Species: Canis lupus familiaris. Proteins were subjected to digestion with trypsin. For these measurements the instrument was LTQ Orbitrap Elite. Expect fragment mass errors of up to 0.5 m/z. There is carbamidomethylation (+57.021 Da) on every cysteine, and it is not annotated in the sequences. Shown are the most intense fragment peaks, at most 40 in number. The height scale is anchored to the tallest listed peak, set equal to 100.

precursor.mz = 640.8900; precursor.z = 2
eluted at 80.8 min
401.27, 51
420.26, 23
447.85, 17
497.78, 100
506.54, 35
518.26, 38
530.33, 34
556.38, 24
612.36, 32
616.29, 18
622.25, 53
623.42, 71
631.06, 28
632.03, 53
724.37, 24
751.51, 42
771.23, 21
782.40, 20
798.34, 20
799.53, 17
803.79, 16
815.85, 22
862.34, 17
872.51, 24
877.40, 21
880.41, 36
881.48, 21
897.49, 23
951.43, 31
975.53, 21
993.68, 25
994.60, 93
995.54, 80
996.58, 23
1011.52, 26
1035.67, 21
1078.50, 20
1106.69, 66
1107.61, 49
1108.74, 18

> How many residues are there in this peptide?
It has 11 residues.

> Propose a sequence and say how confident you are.
  LGVPVREELLR	almost certain

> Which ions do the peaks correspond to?
* 401.27 = y3
* 530.33 = y4
* 1011.52 = y8
* 506.54 = y8^2+
* 622.25 = b6
* 751.51 = b7
* 880.41 = b8
* 993.68 = b9
* 1106.69 = b10
* 897.49 = y7-NH3
* 862.34 = b8-H2O
* 975.53 = b9-H2O
* 632.03 = precursor-H2O^2+
* 881.48 = b8 M+1
* 1107.61 = b10 M+1

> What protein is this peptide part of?
Na(+)/H(+) exchange regulatory cofactor NHE-RF (NHERF1, A0A8P0SA85), residues 102 to 112; the same sequence is also encoded elsewhere (other genes: 1).

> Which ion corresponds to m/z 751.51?
You are looking at b7 at m/z 751.51, which corresponds to the first 7 residues (LGVPVRE), charge 1+.

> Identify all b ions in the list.
b6, b7, b8, b9 and b10.

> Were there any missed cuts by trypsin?
Yes; the enzyme missed 1, after R6.